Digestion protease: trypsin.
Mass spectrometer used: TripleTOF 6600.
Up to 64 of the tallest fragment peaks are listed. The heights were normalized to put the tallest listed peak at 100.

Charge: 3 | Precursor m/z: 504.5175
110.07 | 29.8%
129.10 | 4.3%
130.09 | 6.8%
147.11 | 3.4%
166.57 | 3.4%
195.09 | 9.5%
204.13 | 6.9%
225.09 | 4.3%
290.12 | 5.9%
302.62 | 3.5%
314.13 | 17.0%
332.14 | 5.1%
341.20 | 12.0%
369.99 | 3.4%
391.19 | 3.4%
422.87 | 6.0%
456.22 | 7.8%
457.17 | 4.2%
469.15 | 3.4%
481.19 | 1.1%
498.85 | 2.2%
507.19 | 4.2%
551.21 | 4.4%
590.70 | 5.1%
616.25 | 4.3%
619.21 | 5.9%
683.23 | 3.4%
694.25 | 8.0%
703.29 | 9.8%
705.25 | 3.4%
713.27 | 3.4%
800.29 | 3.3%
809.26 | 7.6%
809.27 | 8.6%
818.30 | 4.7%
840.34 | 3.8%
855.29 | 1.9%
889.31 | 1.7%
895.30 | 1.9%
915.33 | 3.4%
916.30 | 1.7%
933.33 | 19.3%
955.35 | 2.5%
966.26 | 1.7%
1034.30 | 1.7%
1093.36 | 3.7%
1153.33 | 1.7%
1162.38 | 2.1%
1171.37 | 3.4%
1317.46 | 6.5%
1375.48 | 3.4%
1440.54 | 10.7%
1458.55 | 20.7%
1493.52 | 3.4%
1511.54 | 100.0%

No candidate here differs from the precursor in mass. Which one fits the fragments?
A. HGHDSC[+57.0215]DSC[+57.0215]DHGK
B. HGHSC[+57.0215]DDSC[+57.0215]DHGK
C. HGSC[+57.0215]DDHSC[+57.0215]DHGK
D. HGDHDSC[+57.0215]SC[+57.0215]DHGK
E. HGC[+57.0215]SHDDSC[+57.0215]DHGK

Option B.

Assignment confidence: 0.99
Peak annotations:
- 110.07: Imm-H
- 129.10: y1-H2O+
- 130.09: y1-NH3+
- 147.11: y1+
- 166.57: b3++
- 195.09: b2+
- 204.13: y2+
- 314.13: b3-H2O+
- 332.14: b3+
- 341.20: y3+
- 456.22: y4+
- 498.85: p-NH3+++
- 590.70: y10++
- 616.25: y5+
- 683.23: b12++
- 694.25: b6+
- 703.29: y6+
- 800.29: y7-H2O+
- 809.26: b7+
- 818.30: y7+
- 915.33: y8-H2O+
- 916.30: y8-NH3+
- 933.33: y8+
- 1093.36: y9+
- 1153.33: b10-H2O+
- 1162.38: y10-H2O+
- 1171.37: b10+
- 1317.46: y11+
- 1511.54: p+